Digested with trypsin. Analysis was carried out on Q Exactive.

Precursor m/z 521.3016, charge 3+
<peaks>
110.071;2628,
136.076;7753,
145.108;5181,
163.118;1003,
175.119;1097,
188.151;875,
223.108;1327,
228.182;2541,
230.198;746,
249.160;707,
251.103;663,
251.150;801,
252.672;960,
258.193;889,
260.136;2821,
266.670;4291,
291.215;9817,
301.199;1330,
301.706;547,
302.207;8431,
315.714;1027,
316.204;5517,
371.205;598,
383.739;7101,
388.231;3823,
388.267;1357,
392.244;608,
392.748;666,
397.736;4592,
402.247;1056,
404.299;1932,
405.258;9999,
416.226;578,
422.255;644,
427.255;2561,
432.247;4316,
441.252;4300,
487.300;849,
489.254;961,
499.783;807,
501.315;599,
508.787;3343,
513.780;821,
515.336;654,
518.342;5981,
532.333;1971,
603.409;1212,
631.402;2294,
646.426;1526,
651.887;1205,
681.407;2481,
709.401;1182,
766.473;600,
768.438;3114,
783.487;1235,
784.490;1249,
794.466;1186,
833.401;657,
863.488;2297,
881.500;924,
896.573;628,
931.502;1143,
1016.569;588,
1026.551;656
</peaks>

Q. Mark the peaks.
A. y1 = 291.215, y2 = 405.258, y3 = 518.342, y4 = 681.407, y5 = 768.438, y6 = 931.502, y8++ = 651.887, b1 = 260.136, b2 = 532.333, b2++ = 266.670, b3 = 631.402, b3++ = 316.204, b4 = 794.466, b4++ = 397.736, b5 = 881.500, b5++ = 441.252, y2-NH3 = 388.231, y3-NH3 = 501.315, b5-H2O = 863.488, b5-H2O++ = 432.247, b6-H2O = 1026.551, b6-H2O++ = 513.780, a3 = 603.409, a4 = 766.473, int(YS-CO) = 223.108, int(YS) = 251.103, Y immonium = 136.076, tag ion = 145.108

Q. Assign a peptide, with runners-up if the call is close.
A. (itraq4)-DK(itraq4)VYSYLNK(itraq4)
Confidence in the match: 0.99

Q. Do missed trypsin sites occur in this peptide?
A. missed=1; after K2.

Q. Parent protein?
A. NPC intracellular cholesterol transporter 2 (Npc2, Q9Z0J0), residues 104 to 112.

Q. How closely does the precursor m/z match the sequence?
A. Compared with the calculated m/z (521.3032), the error amounts to -3.0 ppm.

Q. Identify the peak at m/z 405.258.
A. The peak at m/z 405.258 belongs to y2, i.e. the last 2 residues (NK), charge 1+.